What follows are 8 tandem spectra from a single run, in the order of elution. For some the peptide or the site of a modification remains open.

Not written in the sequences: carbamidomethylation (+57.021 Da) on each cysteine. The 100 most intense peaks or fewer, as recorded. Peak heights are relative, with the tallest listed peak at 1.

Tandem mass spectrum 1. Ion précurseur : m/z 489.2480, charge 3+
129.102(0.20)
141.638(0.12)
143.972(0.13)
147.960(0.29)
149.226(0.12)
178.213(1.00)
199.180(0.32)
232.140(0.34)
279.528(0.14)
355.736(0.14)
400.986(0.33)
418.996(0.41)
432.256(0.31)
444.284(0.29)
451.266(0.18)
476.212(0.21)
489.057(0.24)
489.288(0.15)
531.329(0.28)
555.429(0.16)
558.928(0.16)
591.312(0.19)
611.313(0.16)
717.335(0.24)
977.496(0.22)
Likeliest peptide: unidentified

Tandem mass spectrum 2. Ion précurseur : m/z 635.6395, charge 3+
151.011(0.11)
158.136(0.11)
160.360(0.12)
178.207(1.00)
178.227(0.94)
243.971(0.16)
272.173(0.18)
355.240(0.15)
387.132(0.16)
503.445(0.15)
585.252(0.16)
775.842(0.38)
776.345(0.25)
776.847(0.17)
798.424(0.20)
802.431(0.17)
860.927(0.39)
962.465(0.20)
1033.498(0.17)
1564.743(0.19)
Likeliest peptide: QLLPCEMACNEK(+114.04)LGK
Match confidence: likely
Alternatives: QLLPCEMACNEKLGK(+114.04) (long shot)
Labelled peaks (first sequence):
802.431  y6
962.465  y7
1033.498  y8
775.842  y12^2
355.240  b3
387.132  int PCE
776.345  y12^2 13C
776.847  y12^2 13C2

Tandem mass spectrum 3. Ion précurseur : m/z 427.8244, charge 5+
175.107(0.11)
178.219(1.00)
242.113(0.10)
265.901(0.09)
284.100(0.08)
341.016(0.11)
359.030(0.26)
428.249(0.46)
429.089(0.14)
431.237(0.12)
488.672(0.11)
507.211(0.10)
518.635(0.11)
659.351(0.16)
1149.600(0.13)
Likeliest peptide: TTGIVETHFTFK(+114.04)DLHFK
Match confidence: toss-up
Labelled peaks:
431.237  y3
659.351  y5
1149.600  y8
242.113  b3-18
175.107  a2

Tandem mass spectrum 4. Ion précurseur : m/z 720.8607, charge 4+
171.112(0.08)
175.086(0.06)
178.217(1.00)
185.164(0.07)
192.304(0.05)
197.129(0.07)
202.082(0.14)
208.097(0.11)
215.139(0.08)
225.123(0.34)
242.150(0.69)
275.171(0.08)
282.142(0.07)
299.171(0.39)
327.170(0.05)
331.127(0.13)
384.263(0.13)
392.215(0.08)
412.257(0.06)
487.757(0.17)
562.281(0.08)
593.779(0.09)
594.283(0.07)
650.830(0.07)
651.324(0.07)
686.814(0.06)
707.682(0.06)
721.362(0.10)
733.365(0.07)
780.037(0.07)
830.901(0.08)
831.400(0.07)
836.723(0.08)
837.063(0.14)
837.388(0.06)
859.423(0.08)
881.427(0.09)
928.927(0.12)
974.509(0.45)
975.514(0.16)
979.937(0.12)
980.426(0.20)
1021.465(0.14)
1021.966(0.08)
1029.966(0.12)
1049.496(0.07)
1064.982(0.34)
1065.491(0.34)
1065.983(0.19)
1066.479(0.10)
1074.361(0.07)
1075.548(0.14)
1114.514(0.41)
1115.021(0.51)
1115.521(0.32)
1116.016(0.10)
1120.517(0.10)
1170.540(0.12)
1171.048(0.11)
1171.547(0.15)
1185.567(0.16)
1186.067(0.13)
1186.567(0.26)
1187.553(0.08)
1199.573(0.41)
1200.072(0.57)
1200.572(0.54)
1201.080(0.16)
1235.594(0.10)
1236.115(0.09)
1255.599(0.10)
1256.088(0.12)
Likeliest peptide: not identified

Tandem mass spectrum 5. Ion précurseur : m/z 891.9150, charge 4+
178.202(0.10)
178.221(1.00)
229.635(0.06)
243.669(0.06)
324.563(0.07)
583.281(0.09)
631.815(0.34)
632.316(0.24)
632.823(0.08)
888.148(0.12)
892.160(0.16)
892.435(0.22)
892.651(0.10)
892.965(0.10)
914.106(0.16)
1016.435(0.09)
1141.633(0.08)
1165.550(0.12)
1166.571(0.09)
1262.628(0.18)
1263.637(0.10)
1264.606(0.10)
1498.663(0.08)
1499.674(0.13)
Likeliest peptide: SSEHINEGETAMLVCK(+114.04)SESVPPVTDWAWYK
Match confidence: toss-up
Labelled peaks:
1165.550  y9
583.281  y9^2
1262.628  y10
631.815  y10^2
1498.663  b14
1499.674  b26^2
632.316  y10^2 13C
632.823  y10^2 13C2
1263.637  y10 13C

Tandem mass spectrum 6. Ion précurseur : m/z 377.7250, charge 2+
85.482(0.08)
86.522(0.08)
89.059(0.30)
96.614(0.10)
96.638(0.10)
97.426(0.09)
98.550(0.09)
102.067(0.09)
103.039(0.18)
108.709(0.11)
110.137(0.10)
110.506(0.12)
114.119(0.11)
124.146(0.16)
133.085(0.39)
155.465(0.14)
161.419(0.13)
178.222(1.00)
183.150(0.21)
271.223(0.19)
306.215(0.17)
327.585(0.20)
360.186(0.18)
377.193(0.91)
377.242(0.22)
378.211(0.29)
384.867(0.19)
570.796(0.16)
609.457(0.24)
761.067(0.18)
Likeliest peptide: no confident match

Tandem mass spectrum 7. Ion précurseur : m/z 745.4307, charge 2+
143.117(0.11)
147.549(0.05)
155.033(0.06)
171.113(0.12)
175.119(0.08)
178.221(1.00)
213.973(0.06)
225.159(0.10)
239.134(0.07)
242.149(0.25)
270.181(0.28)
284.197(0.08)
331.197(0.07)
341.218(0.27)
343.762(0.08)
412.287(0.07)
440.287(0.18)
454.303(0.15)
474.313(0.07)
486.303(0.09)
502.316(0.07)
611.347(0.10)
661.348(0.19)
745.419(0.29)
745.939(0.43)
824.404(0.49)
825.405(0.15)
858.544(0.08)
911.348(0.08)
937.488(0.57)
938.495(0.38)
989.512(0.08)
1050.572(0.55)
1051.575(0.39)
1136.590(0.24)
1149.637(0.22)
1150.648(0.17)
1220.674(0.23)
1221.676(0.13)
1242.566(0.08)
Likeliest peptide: GLVAVLLYWDGKR
Match confidence: near certain
Labelled peaks:
175.119  y1
661.348  y5
824.404  y6
937.488  y7
1050.572  y8
1149.637  y9
1220.674  y10
171.113  b2
270.181  b3
341.218  b4
440.287  b5
143.117  a2
284.197  int LVA
825.405  y6 13C
938.495  y7 13C
1051.575  y8 13C
1150.648  y9 13C
1221.676  y10 13C

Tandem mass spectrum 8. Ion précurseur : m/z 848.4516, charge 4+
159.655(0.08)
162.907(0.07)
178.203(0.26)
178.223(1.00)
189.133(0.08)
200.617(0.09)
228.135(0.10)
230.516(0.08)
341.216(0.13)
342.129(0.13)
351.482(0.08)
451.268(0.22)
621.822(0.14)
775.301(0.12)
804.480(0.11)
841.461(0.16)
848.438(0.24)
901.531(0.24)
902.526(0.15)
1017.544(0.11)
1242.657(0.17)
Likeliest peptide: unassigned

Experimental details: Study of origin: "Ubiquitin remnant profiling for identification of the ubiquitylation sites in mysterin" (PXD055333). Sample organism: Homo sapiens. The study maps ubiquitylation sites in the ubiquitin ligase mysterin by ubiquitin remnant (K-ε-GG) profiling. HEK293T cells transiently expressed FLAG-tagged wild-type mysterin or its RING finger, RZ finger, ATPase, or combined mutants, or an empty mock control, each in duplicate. The digesting enzyme was trypsin. Instrument used: Orbitrap Fusion Lumos. Fragmentation used: HCD.